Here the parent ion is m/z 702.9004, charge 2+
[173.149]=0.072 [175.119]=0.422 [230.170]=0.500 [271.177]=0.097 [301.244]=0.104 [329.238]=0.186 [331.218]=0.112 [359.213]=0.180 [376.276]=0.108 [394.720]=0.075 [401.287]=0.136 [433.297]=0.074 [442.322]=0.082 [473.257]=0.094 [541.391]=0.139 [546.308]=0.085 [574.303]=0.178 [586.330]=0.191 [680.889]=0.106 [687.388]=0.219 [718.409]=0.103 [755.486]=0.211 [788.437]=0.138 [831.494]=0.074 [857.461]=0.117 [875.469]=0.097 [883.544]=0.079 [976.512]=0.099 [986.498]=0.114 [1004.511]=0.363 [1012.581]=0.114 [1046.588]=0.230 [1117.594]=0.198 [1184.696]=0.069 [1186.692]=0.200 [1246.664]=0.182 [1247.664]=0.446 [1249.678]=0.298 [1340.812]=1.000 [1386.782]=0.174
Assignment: [+229.1629]-ENTLTSELLR
Match probability: 99%
Other possibilities: n/a
PTMs: a TMT 6/10/11-plex tag on the N-terminus; Monoisotopic mass: 1403.7823 Da; Explained intensity: 48%; Precursor neutral mass: 1403.786 Da
Peaks accounted for:
ion	m/z
y1	175.119
y3	401.287
y6	718.409
y7	831.494
y9	1046.588
b1	359.213
b2	473.257
b3	574.303
b4	687.388
b5	788.437
b6	875.469
b7	1004.511
b8	1117.594
y2-NH3	271.177
b6-H2O	857.461
b7-H2O	986.498
a1	331.218
a3	546.308
a7	976.512
whole tag	230.170

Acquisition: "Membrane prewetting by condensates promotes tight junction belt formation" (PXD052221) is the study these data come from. Sample species: Canis lupus familiaris. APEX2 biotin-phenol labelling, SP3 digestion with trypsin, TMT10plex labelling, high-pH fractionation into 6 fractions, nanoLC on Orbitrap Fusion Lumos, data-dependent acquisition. Protease: trypsin. Data acquired on Orbitrap Fusion Lumos.